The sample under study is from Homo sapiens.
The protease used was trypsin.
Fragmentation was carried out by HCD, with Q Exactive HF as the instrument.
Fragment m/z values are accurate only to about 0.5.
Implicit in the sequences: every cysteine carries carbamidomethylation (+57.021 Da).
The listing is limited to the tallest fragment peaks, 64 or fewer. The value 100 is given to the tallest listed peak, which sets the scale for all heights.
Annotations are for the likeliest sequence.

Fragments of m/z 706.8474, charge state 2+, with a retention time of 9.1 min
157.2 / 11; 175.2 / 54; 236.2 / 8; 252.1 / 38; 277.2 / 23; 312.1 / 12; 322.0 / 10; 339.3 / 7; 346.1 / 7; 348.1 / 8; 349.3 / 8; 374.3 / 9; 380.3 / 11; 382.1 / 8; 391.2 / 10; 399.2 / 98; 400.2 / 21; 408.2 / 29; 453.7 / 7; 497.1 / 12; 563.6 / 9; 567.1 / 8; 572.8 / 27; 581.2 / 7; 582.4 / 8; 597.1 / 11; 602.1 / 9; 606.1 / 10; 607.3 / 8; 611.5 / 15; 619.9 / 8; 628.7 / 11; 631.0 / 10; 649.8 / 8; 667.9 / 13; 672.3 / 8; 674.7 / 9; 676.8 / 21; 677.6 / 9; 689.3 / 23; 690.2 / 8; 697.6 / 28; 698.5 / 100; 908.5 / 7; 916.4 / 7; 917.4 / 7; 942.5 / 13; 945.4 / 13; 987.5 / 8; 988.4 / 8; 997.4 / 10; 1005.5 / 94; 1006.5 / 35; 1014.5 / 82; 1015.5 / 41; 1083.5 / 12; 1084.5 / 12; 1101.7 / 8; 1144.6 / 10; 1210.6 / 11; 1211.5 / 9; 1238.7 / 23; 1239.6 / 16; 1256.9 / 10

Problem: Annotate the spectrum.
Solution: 175.2 (y1), 312.1 (y2), 399.2 (y3), 908.5 (y8), 1005.5 (y9), 581.2 (y10++), 649.8 (y11++), 252.1 (b2), 408.2 (b3), 1014.5 (b9), 1101.7 (b10), 1238.7 (b11), 619.9 (b11++), 157.2 (y1-H2O), 382.1 (y3-NH3), 987.5 (y9-H2O), 1144.6 (y10-NH3), 391.2 (b3-NH3), 997.4 (b9-NH3), 1083.5 (b10-H2O), 1084.5 (b10-NH3), 380.3 (a3), 1210.6 (a11), 400.2 (y3 isotope), 1006.5 (y9 isotope), 1015.5 (b9 isotope), 1239.6 (b11 isotope)

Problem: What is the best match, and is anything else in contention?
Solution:
* NHRPGSHLDSHR (prob. 0.99)

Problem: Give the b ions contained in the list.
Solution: b2, b3, b9, b10 and b11.